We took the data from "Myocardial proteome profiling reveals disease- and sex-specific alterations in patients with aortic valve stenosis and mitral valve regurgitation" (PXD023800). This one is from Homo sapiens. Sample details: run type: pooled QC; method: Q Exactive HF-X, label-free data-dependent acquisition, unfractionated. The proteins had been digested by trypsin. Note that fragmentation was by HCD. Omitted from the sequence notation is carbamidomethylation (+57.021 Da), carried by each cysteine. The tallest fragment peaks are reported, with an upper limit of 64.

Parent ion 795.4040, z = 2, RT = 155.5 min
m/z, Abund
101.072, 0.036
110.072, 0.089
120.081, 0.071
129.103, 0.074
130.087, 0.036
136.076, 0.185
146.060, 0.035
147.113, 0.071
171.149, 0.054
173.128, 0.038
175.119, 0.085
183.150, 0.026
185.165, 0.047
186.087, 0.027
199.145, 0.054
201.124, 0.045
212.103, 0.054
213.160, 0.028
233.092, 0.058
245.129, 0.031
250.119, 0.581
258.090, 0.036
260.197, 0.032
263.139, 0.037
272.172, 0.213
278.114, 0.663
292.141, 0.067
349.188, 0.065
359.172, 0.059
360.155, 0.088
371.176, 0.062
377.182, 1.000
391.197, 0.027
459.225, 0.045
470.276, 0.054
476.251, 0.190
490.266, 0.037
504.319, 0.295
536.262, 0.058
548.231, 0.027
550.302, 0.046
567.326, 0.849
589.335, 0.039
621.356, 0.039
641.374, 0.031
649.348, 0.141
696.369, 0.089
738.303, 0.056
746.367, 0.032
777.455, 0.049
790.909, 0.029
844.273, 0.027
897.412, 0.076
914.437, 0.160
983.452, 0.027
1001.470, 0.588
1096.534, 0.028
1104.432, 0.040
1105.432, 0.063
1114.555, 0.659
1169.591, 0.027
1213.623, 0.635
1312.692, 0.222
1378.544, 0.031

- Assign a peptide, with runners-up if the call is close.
  NYVVLSW[Dioxidation]EPPTPR
Confidence in the match: 90%

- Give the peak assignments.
  136.08 imm(Y) | 171.15 int VV-CO | 173.13 int LS-CO | 175.12 y1 | 185.17 int VL-CO | 199.15 int VV | 201.12 int LS | 213.16 int VL | 250.12 a2 | 263.14 int YV | 272.17 y2 | 278.11 b2 | 349.19 a3 | 359.17 b3-H2O | 360.16 b3-NH3 | 377.18 b3 | 459.23 b4-NH3 | 470.28 y4 | 476.25 b4 | 550.30 y5-NH3 | 567.33 y5 | 589.34 b5 | 696.37 y6 | 897.41 y7-NH3 | 914.44 y7 | 983.45 y8-H2O | 1001.47 y8 | 1096.53 y9-H2O | 1114.56 y9 | 1213.62 y10 | 1312.69 y11

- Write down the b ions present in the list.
  b2, b3, b4 and b5.